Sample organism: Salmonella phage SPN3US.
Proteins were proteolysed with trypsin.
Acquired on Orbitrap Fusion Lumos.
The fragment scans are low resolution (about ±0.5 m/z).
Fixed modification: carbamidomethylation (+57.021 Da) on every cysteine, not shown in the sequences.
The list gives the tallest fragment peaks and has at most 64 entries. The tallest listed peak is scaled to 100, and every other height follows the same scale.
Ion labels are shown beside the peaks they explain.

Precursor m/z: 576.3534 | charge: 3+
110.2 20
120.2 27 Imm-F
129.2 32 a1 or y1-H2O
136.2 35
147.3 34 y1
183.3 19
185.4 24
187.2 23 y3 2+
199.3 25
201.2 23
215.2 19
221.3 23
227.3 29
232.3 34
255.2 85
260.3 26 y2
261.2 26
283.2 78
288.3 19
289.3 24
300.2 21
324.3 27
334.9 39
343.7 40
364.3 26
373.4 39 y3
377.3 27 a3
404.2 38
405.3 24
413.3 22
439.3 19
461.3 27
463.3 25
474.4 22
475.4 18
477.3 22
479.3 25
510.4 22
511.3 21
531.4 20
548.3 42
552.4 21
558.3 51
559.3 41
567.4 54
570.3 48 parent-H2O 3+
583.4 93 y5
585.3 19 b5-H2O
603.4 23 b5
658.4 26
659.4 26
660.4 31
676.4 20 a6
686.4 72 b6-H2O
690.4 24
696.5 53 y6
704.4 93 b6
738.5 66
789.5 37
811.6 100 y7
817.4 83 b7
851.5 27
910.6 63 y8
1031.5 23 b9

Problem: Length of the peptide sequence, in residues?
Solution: Length: 15 residues.

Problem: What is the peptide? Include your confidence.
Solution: RFTPTTLVDLPILLK
Est. probability: 99%
Other candidates: none close

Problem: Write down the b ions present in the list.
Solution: b5, b6, b7 and b9.